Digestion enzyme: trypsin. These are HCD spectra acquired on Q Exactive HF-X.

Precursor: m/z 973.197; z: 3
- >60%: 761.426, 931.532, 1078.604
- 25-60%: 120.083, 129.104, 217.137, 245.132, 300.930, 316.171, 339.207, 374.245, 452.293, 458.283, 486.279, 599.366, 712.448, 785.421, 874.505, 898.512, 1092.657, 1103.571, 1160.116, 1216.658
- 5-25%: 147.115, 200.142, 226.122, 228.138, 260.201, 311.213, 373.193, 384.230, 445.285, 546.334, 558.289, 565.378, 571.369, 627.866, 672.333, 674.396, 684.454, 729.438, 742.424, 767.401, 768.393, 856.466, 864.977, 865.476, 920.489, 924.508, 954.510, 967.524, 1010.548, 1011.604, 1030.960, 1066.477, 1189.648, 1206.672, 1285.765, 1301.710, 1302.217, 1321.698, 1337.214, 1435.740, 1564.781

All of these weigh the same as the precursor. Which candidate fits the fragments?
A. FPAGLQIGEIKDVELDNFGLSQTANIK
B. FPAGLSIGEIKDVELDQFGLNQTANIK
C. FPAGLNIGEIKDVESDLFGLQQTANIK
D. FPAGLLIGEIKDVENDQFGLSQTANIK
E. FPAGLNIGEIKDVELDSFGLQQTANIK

D fits best. The matched b and y ions number 18 for A, 14 for B, 13 for C, 29 for D and 15 for E.

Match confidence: probable, 95%
Fragment matches: 120.083 imm. F | 129.104 y1-H2O | 147.115 y1 | 200.142 int. NI-CO | 217.137 a2 | 226.122 int. PAG | 228.138 int. NI | 245.132 b2 | 260.201 y2 | 316.171 b3 | 339.207 int. PAGL | 373.193 b4 | 374.245 y3 | 445.285 y4 | 452.293 int. PAGLL | 458.283 a5 | 486.279 b5 | 546.334 y5 | 565.378 int. PAGLLI | 571.369 a6 | 599.366 b6 | 627.866 b12++ | 674.396 y6 | 684.454 a7 | 712.448 b7 | 761.426 y7 | 856.466 b16++ | 874.505 y8 | 898.512 b9 | 920.489 b17++ | 931.532 y9 | 967.524 precursor-NH3+++ | 1010.548 y18++ | 1011.604 b10 | 1078.604 y10 | 1103.571 y20++ | 1160.116 y21++ | 1189.648 y11-NH3 | 1206.672 y11 | 1216.658 y22++ | 1301.710 y24++ | 1302.217 y24++ iso1 | 1321.698 y12 | 1337.214 y25++ | 1435.740 y13 | 1564.781 y14